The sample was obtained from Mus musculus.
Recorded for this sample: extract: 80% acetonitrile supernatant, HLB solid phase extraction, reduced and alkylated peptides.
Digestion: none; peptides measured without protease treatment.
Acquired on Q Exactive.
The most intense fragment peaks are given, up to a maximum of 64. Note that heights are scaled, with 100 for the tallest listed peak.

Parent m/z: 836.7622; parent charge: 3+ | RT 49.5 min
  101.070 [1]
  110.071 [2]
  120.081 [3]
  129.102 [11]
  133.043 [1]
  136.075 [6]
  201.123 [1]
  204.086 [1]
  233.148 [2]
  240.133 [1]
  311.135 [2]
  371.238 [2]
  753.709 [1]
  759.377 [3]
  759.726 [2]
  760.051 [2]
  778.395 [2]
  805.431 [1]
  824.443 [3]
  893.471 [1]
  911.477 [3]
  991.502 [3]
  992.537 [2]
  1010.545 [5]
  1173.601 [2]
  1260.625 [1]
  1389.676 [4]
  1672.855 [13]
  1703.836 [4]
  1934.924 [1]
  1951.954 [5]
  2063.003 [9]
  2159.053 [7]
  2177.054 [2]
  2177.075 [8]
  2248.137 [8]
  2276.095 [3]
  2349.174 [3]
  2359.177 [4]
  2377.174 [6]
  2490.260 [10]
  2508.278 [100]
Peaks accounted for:
mz,ion
133.043,C(cam) immonium
136.075,Y immonium
233.148,y2
805.431,y8
824.443,b7
893.471,b8-H2O
911.477,b8
991.502,y10
992.537,b9-H2O
1010.545,b9
1173.601,b10
1260.625,b11
1389.676,b12
1703.836,b15
1934.924,b18
2063.003,b19
2159.053,b20-H2O
2177.075,b20
2248.137,a21
2276.095,b21
2349.174,a22
2359.177,b22-H2O
2377.174,b22
2508.278,precursor
Top candidate: [Acetyl]-AC[Carbamidomethyl]ARPLISVYSEKGESSGKNVTL [0.99]
Formula: C107H178N30O37S | Calculated monoisotopic mass: 2507.2690 Da | Mass error: -1.7 ppm | Share of listed intensity explained: 74% | Cleavages seen: 13 of 22 | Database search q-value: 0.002 | Protein: Large ribosomal subunit protein uL4 (Rpl4, Q9D8E6) | Residues whose order the peaks leave open: A1-I7, G14-E15, S16-G18